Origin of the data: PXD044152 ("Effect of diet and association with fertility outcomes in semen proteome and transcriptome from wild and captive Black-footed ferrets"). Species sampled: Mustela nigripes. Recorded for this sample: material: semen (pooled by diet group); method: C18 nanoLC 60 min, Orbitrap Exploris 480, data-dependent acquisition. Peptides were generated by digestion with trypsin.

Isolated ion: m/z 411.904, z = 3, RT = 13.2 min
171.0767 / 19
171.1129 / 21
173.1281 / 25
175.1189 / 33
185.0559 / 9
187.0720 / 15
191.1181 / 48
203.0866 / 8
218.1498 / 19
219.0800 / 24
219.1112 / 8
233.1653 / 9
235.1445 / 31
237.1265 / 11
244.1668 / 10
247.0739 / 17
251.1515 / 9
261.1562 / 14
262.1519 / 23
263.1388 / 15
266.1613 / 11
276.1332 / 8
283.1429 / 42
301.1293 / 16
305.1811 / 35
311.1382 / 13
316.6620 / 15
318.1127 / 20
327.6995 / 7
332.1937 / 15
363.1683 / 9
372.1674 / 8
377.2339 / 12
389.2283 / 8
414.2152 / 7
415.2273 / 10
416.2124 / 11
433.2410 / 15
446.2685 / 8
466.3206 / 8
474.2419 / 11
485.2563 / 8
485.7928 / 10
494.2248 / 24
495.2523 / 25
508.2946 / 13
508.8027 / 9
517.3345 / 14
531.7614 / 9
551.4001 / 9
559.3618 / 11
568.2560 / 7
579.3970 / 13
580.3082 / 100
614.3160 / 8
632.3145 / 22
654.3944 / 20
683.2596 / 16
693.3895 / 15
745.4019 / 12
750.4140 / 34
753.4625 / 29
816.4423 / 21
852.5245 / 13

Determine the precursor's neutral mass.
From (m/z − 1.00728) × 3 we get 1232.690 Da.

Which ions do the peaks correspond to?
191.1181 a2, 219.1112 b2, 327.6995 y5(2+), 377.2339 y6(2+), 508.2946 y8(2+), 517.3345 y4, 580.3082 b5, 654.3944 y5, 753.4625 y6, 852.5245 y7

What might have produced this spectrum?
AFYVVHKLEK
Probability: 99%
Competing matches: none
Another precursor seems to contribute: VADMALHYANK (3+, m/z 411.54): 171.1129 b2, 261.1562 y2, 332.1937 y3, 495.2523 y4, 632.3145 y5, 745.4019 y6